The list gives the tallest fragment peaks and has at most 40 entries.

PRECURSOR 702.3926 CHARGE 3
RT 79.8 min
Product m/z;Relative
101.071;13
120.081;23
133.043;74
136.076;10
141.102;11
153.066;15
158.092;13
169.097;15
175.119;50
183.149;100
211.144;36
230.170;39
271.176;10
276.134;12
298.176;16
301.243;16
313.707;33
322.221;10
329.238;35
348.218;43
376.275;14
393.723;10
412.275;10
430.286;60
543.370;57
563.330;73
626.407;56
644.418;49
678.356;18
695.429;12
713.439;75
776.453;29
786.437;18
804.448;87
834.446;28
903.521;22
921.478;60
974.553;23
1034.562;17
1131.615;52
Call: (tmt)-VTLTC(cam)VAPLSGVDFQLR
Estimated confidence: very high
Lower-ranked matches: none close
Formula: C91[13C]4H158N23[15N]O27S; Mass error: +0.3 ppm; Explained intensity: 83%; Bond coverage: 13 of 16; Protein: Alpha-1B-glycoprotein (A1BG, P04217); Position in protein: 228-244; Species: Homo sapiens
Peak assignments: y(1) 175.119, y(4) 563.330, y(5) 678.356, y(7) 834.446, y(8) 921.478, y(9) 1034.562, y(10) 1131.615, b(1) 329.238, b(2) 430.286, b(3) 543.370, b(4) 644.418, b(5) 804.448, b(6) 903.521, b(7) 974.553, y(1)-NH3 158.092, y(2)-NH3 271.176, b(2)-H2O 412.275, b(4)-H2O 626.407, b(5)-H2O 786.437, a(1) 301.243, a(5) 776.453, internal-AP-CO 141.102, internal-AP 169.097, internal-PL-CO 183.149, internal-PL 211.144, internal-FQ 276.134, internal-PLS 298.176, Imm-Q 101.071, Imm-F 120.081, Imm-C(cam) 133.043, tag ion 230.170

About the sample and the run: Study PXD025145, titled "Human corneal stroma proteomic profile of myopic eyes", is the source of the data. Sample: Homo sapiens. Cross-sectional case-control study comparing the corneal stroma proteome of eyes with low versus high myopia, using lenticules removed during small incision lenticule extraction surgery. Nine eyes per group were pooled into three mixtures per group, labelled with TMT and analysed together in one multiplex split into fractions; key proteins were validated by PRM. Sample details: run type: fraction series; material: corneal stroma tissue (surgical lenticule); clinical group: myopia; tmt channels: low myopia (3 pools) and high myopia (3 pools); fraction: fraction 14. Digestion enzyme: trypsin. Instrument: Q Exactive, HCD.